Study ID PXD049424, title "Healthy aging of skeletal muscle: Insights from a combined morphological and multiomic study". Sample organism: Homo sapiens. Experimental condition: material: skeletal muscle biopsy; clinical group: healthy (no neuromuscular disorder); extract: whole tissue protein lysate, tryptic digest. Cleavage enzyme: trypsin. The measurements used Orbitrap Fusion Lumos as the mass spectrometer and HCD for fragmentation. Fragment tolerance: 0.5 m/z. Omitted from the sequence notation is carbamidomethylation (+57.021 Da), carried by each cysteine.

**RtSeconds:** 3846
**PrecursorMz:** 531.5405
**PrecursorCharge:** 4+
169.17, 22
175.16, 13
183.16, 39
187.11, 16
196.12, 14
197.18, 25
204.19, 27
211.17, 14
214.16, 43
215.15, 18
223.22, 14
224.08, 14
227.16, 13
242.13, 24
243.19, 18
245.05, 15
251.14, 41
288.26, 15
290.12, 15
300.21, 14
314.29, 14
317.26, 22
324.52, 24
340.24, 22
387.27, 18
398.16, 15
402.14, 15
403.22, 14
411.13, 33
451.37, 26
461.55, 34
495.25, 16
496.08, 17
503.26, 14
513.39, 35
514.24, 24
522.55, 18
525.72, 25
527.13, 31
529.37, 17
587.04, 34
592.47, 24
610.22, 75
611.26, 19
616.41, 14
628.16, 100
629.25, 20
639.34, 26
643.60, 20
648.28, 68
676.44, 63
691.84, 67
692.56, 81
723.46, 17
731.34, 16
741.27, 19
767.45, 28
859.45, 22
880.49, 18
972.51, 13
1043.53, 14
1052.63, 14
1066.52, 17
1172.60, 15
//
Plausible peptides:
  HLFETLPIEALKDSPDIGK | 99%
Modified residues: none; Molecular formula: C97H155N23O30; Calculated monoisotopic mass: 2122.1310 Da; Bonds covered: 14 of 18; Protein match: Xin actin-binding repeat-containing protein 2 (XIRP2, A4UGR9); Residues: 702-720; Species: Homo sapiens; Observed mass: 2122.133 Da; Stretches of unproven order: H1-L2, E4-T5, P15-D16, G18-K19
Fragment ions:
  628.16 b5
  610.22 b5-H2O
  691.84 y13^2+
  251.14 b2
  587.04 y11^2+
  461.55 y13^3+
  204.19 y2
  317.26 y3
  859.45 y8
  643.60 y12^2+
  629.25 b5 M+1
  611.26 b5-H2O M+1
  741.27 b6
  522.55 y10^2+
  529.37 y5
  723.46 b6-H2O
  187.11 y2-NH3
  731.34 y7
  1172.60 y11
  398.16 b3
  223.22 a2
  616.41 y6
  300.21 y3-NH3
  1043.53 y10
  972.51 y9